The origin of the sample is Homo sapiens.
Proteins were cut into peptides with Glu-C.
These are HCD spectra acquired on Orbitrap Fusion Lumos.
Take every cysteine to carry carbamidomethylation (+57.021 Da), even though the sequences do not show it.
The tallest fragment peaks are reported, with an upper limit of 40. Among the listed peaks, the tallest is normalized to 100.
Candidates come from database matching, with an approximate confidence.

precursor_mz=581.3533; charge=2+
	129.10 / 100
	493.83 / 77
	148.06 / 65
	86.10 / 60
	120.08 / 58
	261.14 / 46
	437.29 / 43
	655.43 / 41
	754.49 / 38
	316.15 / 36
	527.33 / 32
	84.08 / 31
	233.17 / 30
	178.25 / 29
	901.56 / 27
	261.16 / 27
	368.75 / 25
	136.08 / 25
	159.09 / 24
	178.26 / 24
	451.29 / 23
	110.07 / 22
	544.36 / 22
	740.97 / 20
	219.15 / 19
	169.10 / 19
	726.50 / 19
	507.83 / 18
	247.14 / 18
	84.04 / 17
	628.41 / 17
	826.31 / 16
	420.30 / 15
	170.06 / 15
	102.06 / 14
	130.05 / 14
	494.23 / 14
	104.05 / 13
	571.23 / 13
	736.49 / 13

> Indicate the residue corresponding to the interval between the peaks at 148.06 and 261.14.
Subtraction gives 113.08, which matches the residue mass of leucine or isoleucine (L/I) (113.08).

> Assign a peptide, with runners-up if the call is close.
TRGVLKVFLE
Probability: 0.99

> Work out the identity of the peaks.
Imm-E-H2O	84.04
Imm-K-NH3	84.08
Imm-L/I	86.10
Imm-E	102.06
Imm-F	120.08
y1-H2O	130.05
y1	148.06
y2	261.14
b7-H2O(2+)	368.75
b8(2+)	451.29
b9(2+)	507.83
b5	527.33
b6	655.43
a7	726.50
b7-H2O	736.49
b7	754.49
b8	901.56

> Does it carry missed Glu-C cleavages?
Count: 0.